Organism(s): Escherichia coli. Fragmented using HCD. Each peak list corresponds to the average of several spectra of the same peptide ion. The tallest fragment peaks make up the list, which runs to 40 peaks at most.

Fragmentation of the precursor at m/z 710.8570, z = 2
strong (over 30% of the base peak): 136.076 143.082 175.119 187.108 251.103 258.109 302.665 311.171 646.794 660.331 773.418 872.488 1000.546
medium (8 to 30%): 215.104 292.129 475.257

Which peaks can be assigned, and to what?
136.076  imm(Y)
143.082  b(2)+
187.108  int VD-CO
215.104  int VD
258.109  b(3)+
292.129  int YGA
475.257  y(4)+
660.331  y(6)+
773.418  y(7)+
872.488  y(8)+
1000.546  y(10)+

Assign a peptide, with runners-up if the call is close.
AADYGAVLANNVDK [99%]